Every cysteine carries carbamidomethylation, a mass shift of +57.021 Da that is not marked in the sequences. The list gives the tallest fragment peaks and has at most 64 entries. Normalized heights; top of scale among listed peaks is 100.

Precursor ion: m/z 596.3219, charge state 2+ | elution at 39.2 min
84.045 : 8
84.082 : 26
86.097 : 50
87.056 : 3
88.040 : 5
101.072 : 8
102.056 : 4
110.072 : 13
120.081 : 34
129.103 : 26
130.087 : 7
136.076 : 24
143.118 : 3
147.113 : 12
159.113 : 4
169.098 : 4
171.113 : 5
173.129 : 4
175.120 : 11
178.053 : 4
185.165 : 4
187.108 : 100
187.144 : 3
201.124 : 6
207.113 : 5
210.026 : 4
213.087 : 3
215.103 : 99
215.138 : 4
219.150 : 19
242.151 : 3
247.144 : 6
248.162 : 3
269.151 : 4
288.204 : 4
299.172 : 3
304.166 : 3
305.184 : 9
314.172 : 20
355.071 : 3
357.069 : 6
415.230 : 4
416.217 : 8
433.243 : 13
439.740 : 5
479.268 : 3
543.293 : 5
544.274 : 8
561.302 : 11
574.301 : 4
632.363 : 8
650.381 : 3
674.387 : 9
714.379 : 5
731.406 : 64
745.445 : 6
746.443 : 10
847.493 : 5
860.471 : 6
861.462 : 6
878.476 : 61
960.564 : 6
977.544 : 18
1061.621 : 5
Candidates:
1. DVVFGLQQGTK [99%]
Mods: none; Chemical formula: C53H86N14O17; Monoisotopic mass: 1190.6295 Da; Precursor error: -0.2 ppm; Bond coverage: 9 of 10; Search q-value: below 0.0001; Source protein: Charged multivesicular body protein 6 (FUG_LOCUS474696, A0A4U9F602); Position in protein: 94-104; Protein's organism: Gibberella zeae; Observed mass: 1190.629 Da; Residues the ladder does not order: D1-V2
Assigned peaks:
84.045	imm. Q-NH3
84.082	imm. K-NH3
86.097	imm. L/I
88.040	a1
101.072	imm. Q
120.081	imm. F
129.103	y1-H2O
130.087	y1-NH3
143.118	int GL-CO
147.113	y1
171.113	int GL
187.108	a2
215.103	b2
219.150	int VF-CO
242.151	int LQ
247.144	int VF
248.162	y2
299.172	int GLQ
304.166	int VFG
305.184	y3
314.172	b3
415.230	y4-H2O
416.217	y4-NH3
433.243	y4
439.740	y8 2+
543.293	y5-H2O
544.274	y5-NH3
561.302	y5
674.387	y6
714.379	y7-NH3
731.406	y7
860.471	y8-H2O
878.476	y8
977.544	y9

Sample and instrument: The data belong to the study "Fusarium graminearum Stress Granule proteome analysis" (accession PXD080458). Biological source: Fusarium graminearum. Recorded for this sample: extract: stress granule-enriched fraction. Digestion enzyme: trypsin. MS used: Q Exactive.